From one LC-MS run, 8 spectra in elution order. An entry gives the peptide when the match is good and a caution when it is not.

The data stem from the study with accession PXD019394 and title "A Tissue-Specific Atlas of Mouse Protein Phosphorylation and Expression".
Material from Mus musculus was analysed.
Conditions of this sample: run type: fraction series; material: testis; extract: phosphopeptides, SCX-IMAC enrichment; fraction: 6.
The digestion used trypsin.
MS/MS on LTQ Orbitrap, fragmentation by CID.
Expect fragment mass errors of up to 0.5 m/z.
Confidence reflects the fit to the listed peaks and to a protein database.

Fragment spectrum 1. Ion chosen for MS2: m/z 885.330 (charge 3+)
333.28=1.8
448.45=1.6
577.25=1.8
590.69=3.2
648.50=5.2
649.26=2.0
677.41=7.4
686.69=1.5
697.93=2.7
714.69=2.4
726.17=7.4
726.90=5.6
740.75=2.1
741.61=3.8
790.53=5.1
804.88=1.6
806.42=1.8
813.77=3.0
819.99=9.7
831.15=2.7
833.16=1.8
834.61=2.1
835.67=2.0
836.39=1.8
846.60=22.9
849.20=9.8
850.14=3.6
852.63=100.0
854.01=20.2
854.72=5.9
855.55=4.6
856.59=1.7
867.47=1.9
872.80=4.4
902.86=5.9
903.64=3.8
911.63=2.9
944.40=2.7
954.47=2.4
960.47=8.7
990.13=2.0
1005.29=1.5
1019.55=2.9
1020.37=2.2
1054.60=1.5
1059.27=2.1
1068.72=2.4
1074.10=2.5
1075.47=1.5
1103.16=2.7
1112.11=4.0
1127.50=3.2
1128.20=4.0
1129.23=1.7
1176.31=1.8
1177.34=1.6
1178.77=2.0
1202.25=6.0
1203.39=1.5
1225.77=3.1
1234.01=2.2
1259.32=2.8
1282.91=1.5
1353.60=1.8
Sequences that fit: {"VSDSESEDPQKGPAS[+79.9663]DS[+79.9663]EAEDASR with an M+1 precursor": "98%"}
PTMs: phosphorylation on S15 and phosphorylation on S17 | Monoisotopic mass: 2651.9749 Da | Cleavages seen: 7 of 23 | Taxon: Mus musculus
Peak annotations:
333.28=1.8 <unassigned>
448.45=1.6 <unassigned>
577.25=1.8 <unassigned>
590.69=3.2 <unassigned>
648.50=5.2 <unassigned>
649.26=2.0 <unassigned>
677.41=7.4 <y13-H3PO4++>
686.69=1.5 <unassigned>
697.93=2.7 <y12++>
714.69=2.4 <unassigned>
726.17=7.4 <y13++>
726.90=5.6 <unassigned>
740.75=2.1 <unassigned>
741.61=3.8 <unassigned>
790.53=5.1 <unassigned>
804.88=1.6 <unassigned>
806.42=1.8 <unassigned>
813.77=3.0 <unassigned>
819.99=9.7 <unassigned>
831.15=2.7 <b8-H2O>
833.16=1.8 <unassigned>
834.61=2.1 <unassigned>
835.67=2.0 <unassigned>
836.39=1.8 <unassigned>
846.60=22.9 <unassigned>
849.20=9.8 <b8>
850.14=3.6 <b8 M+1>
852.63=100.0 <precursor-H3PO4+++>
854.01=20.2 <y16-H3PO4++ or y15++>
854.72=5.9 <unassigned>
855.55=4.6 <unassigned>
856.59=1.7 <unassigned>
867.47=1.9 <unassigned>
872.80=4.4 <unassigned>
902.86=5.9 <y16++>
903.64=3.8 <unassigned>
911.63=2.9 <unassigned>
944.40=2.7 <y8>
954.47=2.4 <b18-H3PO4++>
960.47=8.7 <y17++>
990.13=2.0 <b19-H3PO4++>
1005.29=1.5 <unassigned>
1019.55=2.9 <y19-H3PO4++>
1020.37=2.2 <unassigned>
1054.60=1.5 <unassigned>
1059.27=2.1 <y9>
1068.72=2.4 <unassigned>
1074.10=2.5 <unassigned>
1075.47=1.5 <unassigned>
1103.16=2.7 <unassigned>
1112.11=4.0 <b21-H3PO4++>
1127.50=3.2 <y21-H3PO4++>
1128.20=4.0 <y10-H3PO4>
1129.23=1.7 <y10-H3PO4 M+1>
1176.31=1.8 <unassigned>
1177.34=1.6 <unassigned>
1178.77=2.0 <unassigned>
1202.25=6.0 <b11>
1203.39=1.5 <b11 M+1>
1225.77=3.1 <unassigned>
1234.01=2.2 <y22++>
1259.32=2.8 <b12>
1282.91=1.5 <unassigned>
1353.60=1.8 <unassigned>

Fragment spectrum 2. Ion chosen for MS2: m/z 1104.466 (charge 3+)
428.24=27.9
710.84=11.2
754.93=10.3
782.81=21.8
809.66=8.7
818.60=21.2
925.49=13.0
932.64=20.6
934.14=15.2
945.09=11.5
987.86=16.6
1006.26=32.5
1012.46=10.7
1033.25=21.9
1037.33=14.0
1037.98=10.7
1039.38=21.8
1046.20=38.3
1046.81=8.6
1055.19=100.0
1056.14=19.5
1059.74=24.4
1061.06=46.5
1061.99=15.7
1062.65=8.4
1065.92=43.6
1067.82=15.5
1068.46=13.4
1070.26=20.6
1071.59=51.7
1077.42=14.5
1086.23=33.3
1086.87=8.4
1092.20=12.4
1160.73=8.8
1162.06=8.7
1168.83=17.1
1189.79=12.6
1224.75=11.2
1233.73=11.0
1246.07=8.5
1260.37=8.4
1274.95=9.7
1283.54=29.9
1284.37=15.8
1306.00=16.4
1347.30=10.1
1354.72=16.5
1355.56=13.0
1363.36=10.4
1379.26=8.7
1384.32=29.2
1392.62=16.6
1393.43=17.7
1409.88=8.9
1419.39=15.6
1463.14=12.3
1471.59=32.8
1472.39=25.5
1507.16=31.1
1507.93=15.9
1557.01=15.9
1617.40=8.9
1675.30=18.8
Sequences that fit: {"TPVASEC[+57.0215]TQTDGAEEVAGSC[+57.0215]PQTTTHS[+79.9663]PPSK with an M+1 precursor": "65%", "TPVASEC[+57.0215]TQTDGAEEVAGSC[+57.0215]PQTTT[+79.9663]HSPPSK with an M+1 precursor": "10%", "TPVASEC[+57.0215]TQTDGAEEVAGSC[+57.0215]PQTT[+79.9663]THSPPSK with an M+1 precursor": "10%", "TPVASEC[+57.0215]TQTDGAEEVAGSC[+57.0215]PQT[+79.9663]TTHSPPSK with an M+1 precursor": "5%"}
The site of the modification is ambiguous.
Taxon: Mus musculus
Peak annotations under the best match:
428.24=27.9 <unassigned>
710.84=11.2 <unassigned>
754.93=10.3 <unassigned>
782.81=21.8 <y14++>
809.66=8.7 <unassigned>
818.60=21.2 <y16-H3PO4++ or y15++>
925.49=13.0 <unassigned>
932.64=20.6 <y17++>
934.14=15.2 <y8>
945.09=11.5 <unassigned>
987.86=16.6 <unassigned>
1006.26=32.5 <unassigned>
1012.46=10.7 <unassigned>
1033.25=21.9 <unassigned>
1037.33=14.0 <unassigned>
1037.98=10.7 <unassigned>
1039.38=21.8 <unassigned>
1046.20=38.3 <unassigned>
1046.81=8.6 <unassigned>
1055.19=100.0 <unassigned>
1056.14=19.5 <unassigned>
1059.74=24.4 <unassigned>
1061.06=46.5 <y20++>
1061.99=15.7 <unassigned>
1062.65=8.4 <unassigned>
1065.92=43.6 <unassigned>
1067.82=15.5 <unassigned>
1068.46=13.4 <unassigned>
1070.26=20.6 <y30+++>
1071.59=51.7 <precursor-H3PO4+++>
1077.42=14.5 <unassigned>
1086.23=33.3 <unassigned>
1086.87=8.4 <unassigned>
1092.20=12.4 <unassigned>
1160.73=8.8 <unassigned>
1162.06=8.7 <unassigned>
1168.83=17.1 <y22++>
1189.79=12.6 <unassigned>
1224.75=11.2 <unassigned>
1233.73=11.0 <unassigned>
1246.07=8.5 <unassigned>
1260.37=8.4 <y11>
1274.95=9.7 <unassigned>
1283.54=29.9 <y24++>
1284.37=15.8 <unassigned>
1306.00=16.4 <unassigned>
1347.30=10.1 <unassigned>
1354.72=16.5 <unassigned>
1355.56=13.0 <unassigned>
1363.36=10.4 <y25++>
1379.26=8.7 <unassigned>
1384.32=29.2 <unassigned>
1392.62=16.6 <unassigned>
1393.43=17.7 <unassigned>
1409.88=8.9 <unassigned>
1419.39=15.6 <unassigned>
1463.14=12.3 <unassigned>
1471.59=32.8 <y27++>
1472.39=25.5 <unassigned>
1507.16=31.1 <y13 or y28++>
1507.93=15.9 <unassigned>
1557.01=15.9 <unassigned>
1617.40=8.9 <unassigned>
1675.30=18.8 <b16>

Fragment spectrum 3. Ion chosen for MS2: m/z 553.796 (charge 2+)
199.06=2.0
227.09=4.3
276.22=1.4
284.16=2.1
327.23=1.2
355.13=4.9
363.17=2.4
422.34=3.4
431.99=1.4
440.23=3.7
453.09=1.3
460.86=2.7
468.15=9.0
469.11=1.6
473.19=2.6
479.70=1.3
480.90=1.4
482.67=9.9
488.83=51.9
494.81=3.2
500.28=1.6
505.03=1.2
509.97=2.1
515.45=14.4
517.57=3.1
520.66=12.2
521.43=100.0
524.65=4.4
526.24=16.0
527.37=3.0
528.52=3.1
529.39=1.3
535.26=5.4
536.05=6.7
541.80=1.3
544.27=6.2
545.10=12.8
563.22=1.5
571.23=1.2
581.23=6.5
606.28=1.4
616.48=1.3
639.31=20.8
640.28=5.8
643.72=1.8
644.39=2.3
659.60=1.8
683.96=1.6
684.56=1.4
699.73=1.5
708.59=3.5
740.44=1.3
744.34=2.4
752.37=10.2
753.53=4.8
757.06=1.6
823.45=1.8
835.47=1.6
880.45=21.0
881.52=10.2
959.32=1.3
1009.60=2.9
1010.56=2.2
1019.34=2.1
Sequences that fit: {"PEGAIIYTSR": "99%"}
PTMs: none | Monoisotopic mass: 1105.5768 Da | Cleavages seen: 7 of 9 | Taxon: Mus musculus | Specificity: one end was not made by the enzyme
Peak annotations:
199.06=2.0 <a2>
227.09=4.3 <b2>
276.22=1.4 <unassigned>
284.16=2.1 <b3>
327.23=1.2 <unassigned>
355.13=4.9 <b4>
363.17=2.4 <y3>
422.34=3.4 <unassigned>
431.99=1.4 <unassigned>
440.23=3.7 <a5>
453.09=1.3 <unassigned>
460.86=2.7 <unassigned>
468.15=9.0 <b5>
469.11=1.6 <b5 M+1>
473.19=2.6 <unassigned>
479.70=1.3 <unassigned>
480.90=1.4 <unassigned>
482.67=9.9 <unassigned>
488.83=51.9 <unassigned>
494.81=3.2 <unassigned>
500.28=1.6 <unassigned>
505.03=1.2 <unassigned>
509.97=2.1 <unassigned>
515.45=14.4 <unassigned>
517.57=3.1 <unassigned>
520.66=12.2 <unassigned>
521.43=100.0 <unassigned>
524.65=4.4 <unassigned>
526.24=16.0 <y4>
527.37=3.0 <y4 M+1>
528.52=3.1 <unassigned>
529.39=1.3 <unassigned>
535.26=5.4 <unassigned>
536.05=6.7 <unassigned>
541.80=1.3 <unassigned>
544.27=6.2 <unassigned>
545.10=12.8 <precursor-H2O++>
563.22=1.5 <unassigned>
571.23=1.2 <unassigned>
581.23=6.5 <b6>
606.28=1.4 <unassigned>
616.48=1.3 <unassigned>
639.31=20.8 <y5>
640.28=5.8 <y5 M+1>
643.72=1.8 <unassigned>
644.39=2.3 <unassigned>
659.60=1.8 <unassigned>
683.96=1.6 <unassigned>
684.56=1.4 <unassigned>
699.73=1.5 <unassigned>
708.59=3.5 <unassigned>
740.44=1.3 <unassigned>
744.34=2.4 <b7>
752.37=10.2 <y6>
753.53=4.8 <y6 M+1>
757.06=1.6 <unassigned>
823.45=1.8 <unassigned>
835.47=1.6 <unassigned>
880.45=21.0 <y8>
881.52=10.2 <y8 M+1>
959.32=1.3 <unassigned>
1009.60=2.9 <y9>
1010.56=2.2 <y9 M+1>
1019.34=2.1 <unassigned>

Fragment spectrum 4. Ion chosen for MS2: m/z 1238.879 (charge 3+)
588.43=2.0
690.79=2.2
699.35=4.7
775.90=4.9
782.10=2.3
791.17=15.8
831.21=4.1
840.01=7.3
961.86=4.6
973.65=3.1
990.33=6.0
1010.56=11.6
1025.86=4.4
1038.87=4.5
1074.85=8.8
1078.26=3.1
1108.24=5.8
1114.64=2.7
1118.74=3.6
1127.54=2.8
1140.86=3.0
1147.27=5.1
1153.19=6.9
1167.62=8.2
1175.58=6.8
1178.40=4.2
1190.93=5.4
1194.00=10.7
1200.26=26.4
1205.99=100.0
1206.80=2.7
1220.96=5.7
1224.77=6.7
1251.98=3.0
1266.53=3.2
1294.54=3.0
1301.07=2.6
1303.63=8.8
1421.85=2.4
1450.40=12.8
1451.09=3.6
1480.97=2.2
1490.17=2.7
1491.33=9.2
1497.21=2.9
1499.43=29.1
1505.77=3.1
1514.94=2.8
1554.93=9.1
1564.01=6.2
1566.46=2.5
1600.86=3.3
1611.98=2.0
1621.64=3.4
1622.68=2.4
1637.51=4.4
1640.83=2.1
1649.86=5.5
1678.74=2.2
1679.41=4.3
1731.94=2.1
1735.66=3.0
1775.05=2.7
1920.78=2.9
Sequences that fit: {"SGIGTGDEPGPQGLNGEAGPEDPSRETPS[+79.9663]QENGPTAK with an M+1 precursor": "40%", "SGIGTGDEPGPQGLNGEAGPEDPSRET[+79.9663]PSQENGPTAK with an M+1 precursor": "25%", "SGIGTGDEPGPQGLNGEAGPEDPSRETPSQENGPT[+79.9663]AK with an M+1 precursor": "20%", "SGIGTGDEPGPQGLNGEAGPEDPS[+79.9663]RETPSQENGPTAK with an M+1 precursor": "5%"}
The site of the modification is ambiguous.
Taxon: Mus musculus
Peak annotations under the best match:
588.43=2.0 <b7>
690.79=2.2 <unassigned>
699.35=4.7 <unassigned>
775.90=4.9 <unassigned>
782.10=2.3 <unassigned>
791.17=15.8 <y15-H3PO4++ or y14++>
831.21=4.1 <unassigned>
840.01=7.3 <unassigned>
961.86=4.6 <unassigned>
973.65=3.1 <unassigned>
990.33=6.0 <unassigned>
1010.56=11.6 <y18++ or y10-H3PO4>
1025.86=4.4 <unassigned>
1038.87=4.5 <y19++>
1074.85=8.8 <y20++>
1078.26=3.1 <unassigned>
1108.24=5.8 <unassigned>
1114.64=2.7 <unassigned>
1118.74=3.6 <y22-H3PO4++>
1127.54=2.8 <unassigned>
1140.86=3.0 <unassigned>
1147.27=5.1 <unassigned>
1153.19=6.9 <unassigned>
1167.62=8.2 <y22++>
1175.58=6.8 <y23-H3PO4++>
1178.40=4.2 <unassigned>
1190.93=5.4 <unassigned>
1194.00=10.7 <unassigned>
1200.26=26.4 <unassigned>
1205.99=100.0 <precursor-H3PO4+++>
1206.80=2.7 <unassigned>
1220.96=5.7 <unassigned>
1224.77=6.7 <y23++>
1251.98=3.0 <unassigned>
1266.53=3.2 <b14>
1294.54=3.0 <unassigned>
1301.07=2.6 <unassigned>
1303.63=8.8 <b27++>
1421.85=2.4 <unassigned>
1450.40=12.8 <y29-H3PO4++ or y28++>
1451.09=3.6 <unassigned>
1480.97=2.2 <unassigned>
1490.17=2.7 <unassigned>
1491.33=9.2 <unassigned>
1497.21=2.9 <unassigned>
1499.43=29.1 <y29++>
1505.77=3.1 <unassigned>
1514.94=2.8 <unassigned>
1554.93=9.1 <y30-H2O++ or b31-H2O++>
1564.01=6.2 <unassigned>
1566.46=2.5 <unassigned>
1600.86=3.3 <unassigned>
1611.98=2.0 <unassigned>
1621.64=3.4 <unassigned>
1622.68=2.4 <unassigned>
1637.51=4.4 <unassigned>
1640.83=2.1 <unassigned>
1649.86=5.5 <unassigned>
1678.74=2.2 <y15>
1679.41=4.3 <unassigned>
1731.94=2.1 <unassigned>
1735.66=3.0 <unassigned>
1775.05=2.7 <unassigned>
1920.78=2.9 <b21>

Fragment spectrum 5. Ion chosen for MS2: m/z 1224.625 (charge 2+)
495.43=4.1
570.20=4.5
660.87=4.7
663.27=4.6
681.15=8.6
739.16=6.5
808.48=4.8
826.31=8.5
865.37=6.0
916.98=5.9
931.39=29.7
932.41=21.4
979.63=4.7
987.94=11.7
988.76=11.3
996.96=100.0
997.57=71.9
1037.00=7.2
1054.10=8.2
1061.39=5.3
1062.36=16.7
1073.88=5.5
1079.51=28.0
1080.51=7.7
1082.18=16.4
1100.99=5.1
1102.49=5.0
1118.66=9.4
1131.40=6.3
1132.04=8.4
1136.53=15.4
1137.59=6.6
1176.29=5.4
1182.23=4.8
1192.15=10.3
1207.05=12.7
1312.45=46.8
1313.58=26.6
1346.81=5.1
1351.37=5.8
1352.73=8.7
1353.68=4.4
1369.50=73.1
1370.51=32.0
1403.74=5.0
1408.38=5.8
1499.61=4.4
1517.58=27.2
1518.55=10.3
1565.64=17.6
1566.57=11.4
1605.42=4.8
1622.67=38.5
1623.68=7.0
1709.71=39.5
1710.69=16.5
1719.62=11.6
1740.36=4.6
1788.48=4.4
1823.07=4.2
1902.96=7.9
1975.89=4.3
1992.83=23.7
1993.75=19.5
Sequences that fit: {"GEVGLP[+15.9949]GLSGPVGPP[+15.9949]GNP[+15.9949]GTNGLTGAK": "70%", "GEVGLP[+15.9949]GLSGPVGP[+15.9949]PGNP[+15.9949]GTNGLTGAK": "5%"}
The site of the modification is ambiguous.
Peak annotations under the best match:
495.43=4.1 <unassigned>
570.20=4.5 <unassigned>
660.87=4.7 <unassigned>
663.27=4.6 <unassigned>
681.15=8.6 <unassigned>
739.16=6.5 <b8>
808.48=4.8 <unassigned>
826.31=8.5 <b9>
865.37=6.0 <b10-H2O>
916.98=5.9 <unassigned>
931.39=29.7 <y10>
932.41=21.4 <y10 M+1>
979.63=4.7 <unassigned>
987.94=11.7 <y22-H2O++>
988.76=11.3 <unassigned>
996.96=100.0 <y22++>
997.57=71.9 <unassigned>
1037.00=7.2 <unassigned>
1054.10=8.2 <unassigned>
1061.39=5.3 <b12-H2O>
1062.36=16.7 <unassigned>
1073.88=5.5 <unassigned>
1079.51=28.0 <b12>
1080.51=7.7 <b12 M+1>
1082.18=16.4 <y24++>
1100.99=5.1 <unassigned>
1102.49=5.0 <y12>
1118.66=9.4 <unassigned>
1131.40=6.3 <unassigned>
1132.04=8.4 <y25++>
1136.53=15.4 <b13>
1137.59=6.6 <b13 M+1>
1176.29=5.4 <unassigned>
1182.23=4.8 <unassigned>
1192.15=10.3 <unassigned>
1207.05=12.7 <unassigned>
1312.45=46.8 <y14>
1313.58=26.6 <y14 M+1>
1346.81=5.1 <unassigned>
1351.37=5.8 <unassigned>
1352.73=8.7 <unassigned>
1353.68=4.4 <unassigned>
1369.50=73.1 <y15>
1370.51=32.0 <y15 M+1>
1403.74=5.0 <b16>
1408.38=5.8 <unassigned>
1499.61=4.4 <b17-H2O>
1517.58=27.2 <b17>
1518.55=10.3 <b17 M+1>
1565.64=17.6 <y17>
1566.57=11.4 <y17 M+1>
1605.42=4.8 <unassigned>
1622.67=38.5 <y18>
1623.68=7.0 <y18 M+1>
1709.71=39.5 <y19>
1710.69=16.5 <y19 M+1>
1719.62=11.6 <unassigned>
1740.36=4.6 <unassigned>
1788.48=4.4 <unassigned>
1823.07=4.2 <unassigned>
1902.96=7.9 <b21>
1975.89=4.3 <y22-NH3>
1992.83=23.7 <y22>
1993.75=19.5 <y22 M+1>

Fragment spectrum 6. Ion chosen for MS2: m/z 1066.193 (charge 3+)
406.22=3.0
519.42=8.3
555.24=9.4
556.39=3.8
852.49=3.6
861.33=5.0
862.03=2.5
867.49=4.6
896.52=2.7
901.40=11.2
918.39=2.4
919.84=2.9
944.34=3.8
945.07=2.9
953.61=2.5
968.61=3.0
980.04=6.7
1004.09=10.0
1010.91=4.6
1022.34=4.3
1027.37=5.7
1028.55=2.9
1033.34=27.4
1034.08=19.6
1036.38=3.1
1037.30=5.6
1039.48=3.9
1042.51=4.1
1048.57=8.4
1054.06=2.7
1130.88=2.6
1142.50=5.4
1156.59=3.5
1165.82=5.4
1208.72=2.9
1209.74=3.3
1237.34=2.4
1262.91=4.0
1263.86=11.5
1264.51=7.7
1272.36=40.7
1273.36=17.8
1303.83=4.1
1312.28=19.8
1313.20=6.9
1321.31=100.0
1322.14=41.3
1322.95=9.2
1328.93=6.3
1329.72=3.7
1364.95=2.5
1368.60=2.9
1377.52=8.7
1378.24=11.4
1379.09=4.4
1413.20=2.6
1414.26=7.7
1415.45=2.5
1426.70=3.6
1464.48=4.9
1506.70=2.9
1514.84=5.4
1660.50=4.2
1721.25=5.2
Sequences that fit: {"APTTALPQGVVMAASPGSLHS[+79.9663]PQQLAEEATR with an M+1 precursor": "35%", "APTTALPQGVVMAAS[+79.9663]PGSLHSPQQLAEEATR with an M+1 precursor": "30%", "APTTALPQGVVMAASPGS[+79.9663]LHSPQQLAEEATR with an M+1 precursor": "15%"}
The site of the modification is ambiguous.
Peak annotations under the best match:
406.22=3.0 <unassigned>
519.42=8.3 <unassigned>
555.24=9.4 <b6>
556.39=3.8 <b6 M+1>
852.49=3.6 <unassigned>
861.33=5.0 <unassigned>
862.03=2.5 <unassigned>
867.49=4.6 <unassigned>
896.52=2.7 <unassigned>
901.40=11.2 <y16++>
918.39=2.4 <unassigned>
919.84=2.9 <unassigned>
944.34=3.8 <unassigned>
945.07=2.9 <unassigned>
953.61=2.5 <unassigned>
968.61=3.0 <unassigned>
980.04=6.7 <y18++>
1004.09=10.0 <y29-H2O+++>
1010.91=4.6 <unassigned>
1022.34=4.3 <unassigned>
1027.37=5.7 <unassigned>
1028.55=2.9 <unassigned>
1033.34=27.4 <precursor-H3PO4+++>
1034.08=19.6 <unassigned>
1036.38=3.1 <unassigned>
1037.30=5.6 <unassigned>
1039.48=3.9 <unassigned>
1042.51=4.1 <unassigned>
1048.57=8.4 <unassigned>
1054.06=2.7 <unassigned>
1130.88=2.6 <unassigned>
1142.50=5.4 <y10>
1156.59=3.5 <unassigned>
1165.82=5.4 <unassigned>
1208.72=2.9 <y23++>
1209.74=3.3 <unassigned>
1237.34=2.4 <unassigned>
1262.91=4.0 <unassigned>
1263.86=11.5 <y24-H2O++>
1264.51=7.7 <unassigned>
1272.36=40.7 <y25-H3PO4++ or y24++>
1273.36=17.8 <unassigned>
1303.83=4.1 <unassigned>
1312.28=19.8 <unassigned>
1313.20=6.9 <unassigned>
1321.31=100.0 <y25++>
1322.14=41.3 <unassigned>
1322.95=9.2 <unassigned>
1328.93=6.3 <y26-H3PO4++>
1329.72=3.7 <unassigned>
1364.95=2.5 <unassigned>
1368.60=2.9 <unassigned>
1377.52=8.7 <y26++>
1378.24=11.4 <unassigned>
1379.09=4.4 <unassigned>
1413.20=2.6 <y27++>
1414.26=7.7 <unassigned>
1415.45=2.5 <unassigned>
1426.70=3.6 <unassigned>
1464.48=4.9 <unassigned>
1506.70=2.9 <unassigned>
1514.84=5.4 <unassigned>
1660.50=4.2 <unassigned>
1721.25=5.2 <unassigned>

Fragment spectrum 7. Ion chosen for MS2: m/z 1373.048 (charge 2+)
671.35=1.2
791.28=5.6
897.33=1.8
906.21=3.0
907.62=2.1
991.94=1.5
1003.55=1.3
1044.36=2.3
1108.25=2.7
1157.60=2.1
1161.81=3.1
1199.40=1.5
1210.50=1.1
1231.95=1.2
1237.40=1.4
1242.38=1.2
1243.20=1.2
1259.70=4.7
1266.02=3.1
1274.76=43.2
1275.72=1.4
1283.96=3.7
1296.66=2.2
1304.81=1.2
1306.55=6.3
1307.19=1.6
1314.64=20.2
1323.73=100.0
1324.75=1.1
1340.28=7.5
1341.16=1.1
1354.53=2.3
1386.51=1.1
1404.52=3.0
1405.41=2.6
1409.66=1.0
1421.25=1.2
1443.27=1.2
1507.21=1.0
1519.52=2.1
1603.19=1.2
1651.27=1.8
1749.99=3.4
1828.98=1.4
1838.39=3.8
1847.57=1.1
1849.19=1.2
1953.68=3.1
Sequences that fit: {"LLWKPSGDFT[+79.9663]DS[+79.9663]ESDDFEEPGGR with an M+1 precursor": "80%", "LLWKPS[+79.9663]GDFTDS[+79.9663]ESDDFEEPGGR with an M+1 precursor": "5%"}
The site of the modification is ambiguous.
Taxon: Mus musculus
Peak annotations under the best match:
671.35=1.2 <unassigned>
791.28=5.6 <y7>
897.33=1.8 <unassigned>
906.21=3.0 <y8>
907.62=2.1 <unassigned>
991.94=1.5 <unassigned>
1003.55=1.3 <unassigned>
1044.36=2.3 <b9>
1108.25=2.7 <y10>
1157.60=2.1 <unassigned>
1161.81=3.1 <unassigned>
1199.40=1.5 <unassigned>
1210.50=1.1 <unassigned>
1231.95=1.2 <unassigned>
1237.40=1.4 <unassigned>
1242.38=1.2 <b11-H3PO4>
1243.20=1.2 <b11-H3PO4 M+1>
1259.70=4.7 <y21++>
1266.02=3.1 <unassigned>
1274.76=43.2 <unassigned>
1275.72=1.4 <unassigned>
1283.96=3.7 <unassigned>
1296.66=2.2 <unassigned>
1304.81=1.2 <unassigned>
1306.55=6.3 <y12-H3PO4>
1307.19=1.6 <unassigned>
1314.64=20.2 <unassigned>
1323.73=100.0 <precursor-H3PO4++>
1324.75=1.1 <unassigned>
1340.28=7.5 <b11>
1341.16=1.1 <b11 M+1>
1354.53=2.3 <unassigned>
1386.51=1.1 <unassigned>
1404.52=3.0 <y12>
1405.41=2.6 <y12 M+1>
1409.66=1.0 <unassigned>
1421.25=1.2 <unassigned>
1443.27=1.2 <unassigned>
1507.21=1.0 <unassigned>
1519.52=2.1 <y13>
1603.19=1.2 <unassigned>
1651.27=1.8 <unassigned>
1749.99=3.4 <unassigned>
1828.98=1.4 <unassigned>
1838.39=3.8 <b15>
1847.57=1.1 <unassigned>
1849.19=1.2 <unassigned>
1953.68=3.1 <b16>

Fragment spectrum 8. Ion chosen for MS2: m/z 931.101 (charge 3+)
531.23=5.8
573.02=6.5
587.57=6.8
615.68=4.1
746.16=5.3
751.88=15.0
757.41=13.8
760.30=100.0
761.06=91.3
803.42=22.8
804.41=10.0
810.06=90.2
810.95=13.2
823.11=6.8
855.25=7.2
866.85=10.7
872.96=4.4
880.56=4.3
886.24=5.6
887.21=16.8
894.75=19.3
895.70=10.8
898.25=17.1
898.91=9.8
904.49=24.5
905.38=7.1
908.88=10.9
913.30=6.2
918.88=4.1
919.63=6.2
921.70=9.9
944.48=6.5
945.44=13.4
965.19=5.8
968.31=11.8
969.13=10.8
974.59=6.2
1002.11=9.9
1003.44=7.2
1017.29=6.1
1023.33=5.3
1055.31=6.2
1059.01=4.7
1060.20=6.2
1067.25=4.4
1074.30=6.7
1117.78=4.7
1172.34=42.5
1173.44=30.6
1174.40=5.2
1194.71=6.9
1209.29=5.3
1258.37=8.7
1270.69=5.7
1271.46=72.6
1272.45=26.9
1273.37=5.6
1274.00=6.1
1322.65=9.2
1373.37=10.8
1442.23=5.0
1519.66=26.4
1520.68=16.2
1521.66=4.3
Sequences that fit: {"SES[+79.9663]KEDVFGLVPFEEITGSQQQQK with an M+1 precursor": "65%", "S[+79.9663]ESKEDVFGLVPFEEITGSQQQQK with an M+1 precursor": "35%"}
The site of the modification is ambiguous.
Taxon: Mus musculus
Peak annotations under the best match:
531.23=5.8 <y4>
573.02=6.5 <unassigned>
587.57=6.8 <b11-H3PO4++>
615.68=4.1 <unassigned>
746.16=5.3 <y6>
751.88=15.0 <unassigned>
757.41=13.8 <b7-H3PO4>
760.30=100.0 <y13++>
761.06=91.3 <unassigned>
803.42=22.8 <y7>
804.41=10.0 <y7 M+1>
810.06=90.2 <y14++>
810.95=13.2 <unassigned>
823.11=6.8 <unassigned>
855.25=7.2 <b7>
866.85=10.7 <y15++>
872.96=4.4 <unassigned>
880.56=4.3 <unassigned>
886.24=5.6 <unassigned>
887.21=16.8 <b15++ or y8-NH3>
894.75=19.3 <y16++ or b16-H3PO4++>
895.70=10.8 <unassigned>
898.25=17.1 <precursor-H3PO4+++>
898.91=9.8 <unassigned>
904.49=24.5 <y8 or b8-H3PO4>
905.38=7.1 <unassigned>
908.88=10.9 <unassigned>
913.30=6.2 <unassigned>
918.88=4.1 <unassigned>
919.63=6.2 <unassigned>
921.70=9.9 <unassigned>
944.48=6.5 <unassigned>
945.44=13.4 <b17-H3PO4++>
965.19=5.8 <unassigned>
968.31=11.8 <y17++>
969.13=10.8 <unassigned>
974.59=6.2 <unassigned>
1002.11=9.9 <b8>
1003.44=7.2 <unassigned>
1017.29=6.1 <unassigned>
1023.33=5.3 <unassigned>
1055.31=6.2 <unassigned>
1059.01=4.7 <unassigned>
1060.20=6.2 <unassigned>
1067.25=4.4 <unassigned>
1074.30=6.7 <b10-H3PO4>
1117.78=4.7 <unassigned>
1172.34=42.5 <b10>
1173.44=30.6 <b10 M+1>
1174.40=5.2 <unassigned>
1194.71=6.9 <b21++>
1209.29=5.3 <unassigned>
1258.37=8.7 <b22++ or y11-NH3>
1270.69=5.7 <b12-H3PO4>
1271.46=72.6 <b11>
1272.45=26.9 <b11 M+1>
1273.37=5.6 <unassigned>
1274.00=6.1 <unassigned>
1322.65=9.2 <b23++>
1373.37=10.8 <unassigned>
1442.23=5.0 <unassigned>
1519.66=26.4 <y13>
1520.68=16.2 <y13 M+1>
1521.66=4.3 <unassigned>